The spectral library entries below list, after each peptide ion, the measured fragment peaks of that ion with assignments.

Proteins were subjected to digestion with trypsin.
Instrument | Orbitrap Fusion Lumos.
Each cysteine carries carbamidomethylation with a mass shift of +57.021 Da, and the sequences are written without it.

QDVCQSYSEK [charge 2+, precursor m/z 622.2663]
- m/z 613.27 I 100.0
- m/z 901.37 I 85.2 (y7)
- m/z 613.76 I 44.2
- m/z 363.19 I 44.1 (y3)
- m/z 1002.43 I 38.8
- m/z 741.34 I 35.2 (y6)
- m/z 724.31 I 34.5 (y6-NH3)
- m/z 147.11 I 33.5 (y1)
- m/z 133.04 I 29.2 (imm. C(cam))
- m/z 1000.44 I 27.2 (y8)
- m/z 865.37 I 27.0
- m/z 244.09 I 26.2 (b2)
- m/z 984.42 I 26.0
- m/z 526.25 I 23.3 (y4)
- m/z 129.10 I 22.8 (y1-H2O)
- m/z 1208.51 I 22.1
- m/z 226.08 I 20.9 (b2-H2O)
- m/z 110.07 I 20.5
- m/z 343.16 I 19.7 (b3)
- m/z 289.10 I 16.6 (int(CQ))
- m/z 130.09 I 16.3 (y1-NH3)
- m/z 1115.47 I 16.1 (y9)
- m/z 380.19 I 15.6
- m/z 1244.54 I 14.7
- m/z 258.14 I 14.2 (y2-H2O)
- m/z 298.14 I 14.1 (y5-H2O 2+)
- m/z 227.06 I 13.8 (b2-NH3)
- m/z 1079.41 I 12.8 (b9-H2O)
- m/z 198.09 I 12.7
- m/z 181.06 I 12.2
- m/z 884.35 I 11.7 (y7-NH3)
- m/z 775.32 I 11.1
- m/z 276.15 I 10.7 (y2)
- m/z 101.07 I 10.4 (a1)
- m/z 262.14 I 10.3
- m/z 325.15 I 10.2 (b3-H2O)
- m/z 216.10 I 10.2 (a2)
- m/z 738.29 I 10.0
- m/z 326.13 I 9.5 (b3-NH3)
- m/z 764.32 I 9.4
- m/z 700.27 I 9.0 (b6-H2O)
- m/z 136.08 I 8.7 (imm. Y)
- m/z 376.18 I 8.6
- m/z 395.15 I 7.6
- m/z 442.68 I 7.6
- m/z 362.18 I 7.6
- m/z 486.17 I 7.5 (b4-NH3)
- m/z 215.14 I 7.4
- m/z 489.27 I 7.3
- m/z 950.36 I 7.2 (b8-H2O)
- m/z 199.07 I 7.1
- m/z 701.26 I 7.1
- m/z 280.13 I 6.9
- m/z 178.06 I 6.5
- m/z 376.13 I 6.3 (int(CQS))
- m/z 756.30 I 6.2
- m/z 723.33 I 6.0 (y6-H2O)
- m/z 485.18 I 5.4 (b4-H2O)
- m/z 358.12 I 5.2 (int(CQS-H2O))
- m/z 932.35 I 5.0
- m/z 240.13 I 4.8
- m/z 866.33 I 4.7
- m/z 239.11 I 4.7
- m/z 223.11 I 4.6
Estimated confidence: 99%

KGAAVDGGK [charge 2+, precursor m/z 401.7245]
- m/z 323.91 I 100.0
- m/z 674.34 I 20.7 (y8)
- m/z 129.10 I 18.2 (y1-H2O)
- m/z 261.16 I 16.5 (y3)
- m/z 110.07 I 10.0
- m/z 376.18 I 8.1 (y4)
- m/z 147.11 I 7.6 (y1)
- m/z 209.14 I 6.9
- m/z 130.09 I 5.9 (y1-NH3)
- m/z 546.28 I 5.3 (y6)
- m/z 617.33 I 4.4 (y7)
- m/z 175.12 I 4.3
- m/z 501.27 I 4.0
- m/z 475.25 I 3.4 (y5)
- m/z 200.10 I 3.4 (int(GAA))
- m/z 240.13 I 3.3 (b3-NH3)
- m/z 237.14 I 3.2
- m/z 204.13 I 3.1 (y2)
- m/z 257.16 I 3.0 (b3)
- m/z 600.33 I 2.6
- m/z 393.21 I 2.6 (parent-NH3 2+)
- m/z 656.34 I 2.0 (b8)
- m/z 654.94 I 1.9
- m/z 379.21 I 1.9
- m/z 341.92 I 1.9
- m/z 186.12 I 1.8 (b2)
- m/z 369.20 I 1.7
- m/z 101.11 I 1.6 (a1)
- m/z 271.18 I 1.6
- m/z 695.02 I 1.6
- m/z 337.85 I 1.5
- m/z 192.84 I 1.5
- m/z 169.10 I 1.3 (b2-NH3)
- m/z 162.19 I 1.3
- m/z 176.85 I 1.3
- m/z 143.08 I 1.2
- m/z 118.29 I 1.2
- m/z 129.07 I 1.1
- m/z 127.56 I 1.0
Estimated confidence: 99%

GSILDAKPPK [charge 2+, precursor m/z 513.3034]
- m/z 341.22 I 100.0 (y3)
- m/z 807.37 I 59.1
- m/z 655.37 I 55.7 (y6)
- m/z 768.46 I 45.8 (y7)
- m/z 240.13 I 43.0 (b3-H2O)
- m/z 191.12 I 25.9
- m/z 120.08 I 23.1
- m/z 244.16 I 14.3 (y2)
- m/z 540.35 I 13.9 (y5)
- m/z 258.14 I 10.6 (b3)
- m/z 129.10 I 10.1 (y1-H2O)
- m/z 384.73 I 10.0 (y7 2+)
- m/z 323.21 I 7.4 (y3-H2O)
- m/z 441.28 I 7.1 (y8 2+)
- m/z 110.07 I 6.4
- m/z 750.35 I 6.2
- m/z 199.18 I 5.3 (int(IL-CO))
- m/z 219.11 I 5.1
- m/z 175.12 I 4.6
- m/z 147.11 I 4.6 (y1)
- m/z 253.11 I 4.6
- m/z 145.06 I 4.5 (b2)
- m/z 173.13 I 4.3 (int(SI-CO))
- m/z 200.14 I 4.2 (int(AK))
- m/z 212.14 I 4.1
- m/z 881.54 I 4.0 (y8)
- m/z 227.18 I 3.9 (int(IL))
- m/z 376.24 I 3.7
- m/z 252.11 I 3.4
- m/z 201.12 I 3.4 (int(SI))
- m/z 789.37 I 3.1
- m/z 631.58 I 3.1
- m/z 195.11 I 2.8 (int(PP))
- m/z 293.40 I 2.8
- m/z 144.91 I 2.7
- m/z 309.97 I 2.7
- m/z 203.41 I 2.6
- m/z 387.94 I 2.5
- m/z 136.08 I 2.4
- m/z 136.35 I 2.2
- m/z 104.26 I 1.5
Estimated confidence: 99%

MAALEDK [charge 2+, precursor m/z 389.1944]
- m/z 104.05 I 100.0 (imm. M)
- m/z 262.14 I 83.9 (y2)
- m/z 175.09 I 77.1 (a2)
- m/z 646.34 I 68.3 (y6)
- m/z 373.17 I 58.3 (y3-H2O)
- m/z 575.30 I 54.4 (y5)
- m/z 130.07 I 37.6
- m/z 175.12 I 35.1
- m/z 504.27 I 35.0 (y4)
- m/z 147.11 I 34.7 (y1)
- m/z 391.18 I 34.3 (y3)
- m/z 203.08 I 29.2 (b2)
- m/z 129.10 I 27.3 (y1-H2O)
- m/z 157.13 I 21.9 (int(AL-CO))
- m/z 185.13 I 21.5 (int(AL))
- m/z 544.28 I 18.9
- m/z 130.09 I 17.5 (y1-NH3)
- m/z 358.16 I 15.4 (int(LED))
- m/z 256.16 I 15.2 (int(AAL))
- m/z 226.12 I 11.3
- m/z 215.14 I 11.1 (int(LE-CO))
- m/z 243.13 I 11.1 (int(LE))
- m/z 244.13 I 10.6 (y2-H2O)
- m/z 158.09 I 9.5
- m/z 187.14 I 9.1
- m/z 110.07 I 8.5
- m/z 274.12 I 8.1 (b3)
- m/z 672.34 I 7.2
- m/z 345.22 I 6.9
- m/z 169.13 I 6.0
- m/z 314.17 I 6.0 (int(ALE))
- m/z 245.11 I 5.9 (y2-NH3)
- m/z 143.08 I 5.5 (int(AA))
- m/z 429.20 I 5.4 (int(ALED))
- m/z 101.07 I 4.9
- m/z 115.09 I 4.8 (int(AA-CO))
- m/z 211.14 I 4.5
- m/z 217.14 I 4.5
- m/z 158.06 I 4.5
- m/z 337.15 I 4.3
- m/z 266.12 I 4.3
- m/z 447.23 I 4.3
- m/z 365.19 I 4.2
- m/z 245.08 I 4.2 (int(ED))
- m/z 178.19 I 4.0
- m/z 246.12 I 4.0 (a3)
- m/z 385.21 I 3.6 (int(AALE))
- m/z 127.09 I 3.4
- m/z 500.24 I 3.3
- m/z 120.08 I 2.4
- m/z 130.06 I 2.4
- m/z 209.09 I 2.3
- m/z 137.43 I 2.2
- m/z 153.14 I 2.1
- m/z 112.09 I 1.9
- m/z 101.11 I 1.9 (imm. K)
- m/z 102.05 I 1.8 (imm. E)
- m/z 136.96 I 1.8
- m/z 117.79 I 1.7
- m/z 110.08 I 1.5
Estimated confidence: 99%